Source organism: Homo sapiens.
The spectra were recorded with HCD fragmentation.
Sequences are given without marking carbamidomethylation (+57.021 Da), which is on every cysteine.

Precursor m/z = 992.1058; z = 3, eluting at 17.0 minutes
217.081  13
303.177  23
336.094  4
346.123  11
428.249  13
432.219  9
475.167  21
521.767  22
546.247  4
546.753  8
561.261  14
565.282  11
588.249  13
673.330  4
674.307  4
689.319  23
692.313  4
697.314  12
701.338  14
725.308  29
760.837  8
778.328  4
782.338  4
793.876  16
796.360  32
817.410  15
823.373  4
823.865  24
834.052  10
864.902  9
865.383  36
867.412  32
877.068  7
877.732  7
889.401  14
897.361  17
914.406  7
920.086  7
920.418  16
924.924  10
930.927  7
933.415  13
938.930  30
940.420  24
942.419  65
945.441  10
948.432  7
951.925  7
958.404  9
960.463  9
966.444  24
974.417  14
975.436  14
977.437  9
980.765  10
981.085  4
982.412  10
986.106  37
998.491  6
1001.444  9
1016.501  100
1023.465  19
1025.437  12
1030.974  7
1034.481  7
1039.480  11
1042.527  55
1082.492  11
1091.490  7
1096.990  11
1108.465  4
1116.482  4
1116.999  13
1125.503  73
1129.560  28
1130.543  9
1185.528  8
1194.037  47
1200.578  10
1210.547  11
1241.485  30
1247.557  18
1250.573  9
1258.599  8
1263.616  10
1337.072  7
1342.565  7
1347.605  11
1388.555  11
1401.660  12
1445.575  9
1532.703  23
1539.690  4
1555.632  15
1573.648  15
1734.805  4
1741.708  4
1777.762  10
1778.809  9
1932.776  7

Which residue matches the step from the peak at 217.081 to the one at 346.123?
The match is glutamate (E): gap 129.042, residue mass 129.043.

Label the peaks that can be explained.
303.18 y_2 +QR, 432.22 y_3 +E, 561.26 y_4 +E, 689.32 y_5 +Q, 817.41 y_6 +K, 1042.53 y_8 +PQ, 521.77 y_8++, 1129.56 y_9 +S, 565.28 y_9++, 1401.66 y_12 +GSQ, 701.34 y_12++, 793.88 y_14++ +GQ, 867.41 y_15++ +F, 924.92 y_16++ +D, 1039.48 y_18++ +QT, 1096.99 y_19++ +D, 1125.50 y_20++ +G, 1194.04 y_21++ +H, 1250.57 y_22++ +L, 877.07 y_23+++ +E, 217.08 b_2 +SE, 346.12 b_3 +E, 475.17 b_4 +E, 588.25 b_5 +L, 725.31 b_6 +H, 897.36 b_8 +GD, 1241.49 b_11 +QTD, 1388.56 b_12 +F, 1445.58 b_13 +G, 1573.65 b_14 +Q, 1932.78 b_18, 966.44 y_17-H2O++, 1185.53 y_21-NH3++, 1555.63 b_14-H2O, 697.31 a_6, 986.11 prec-H2O+++

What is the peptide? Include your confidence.
SEEELHGDQTDFGQGSQSPQKQEEQR [99%]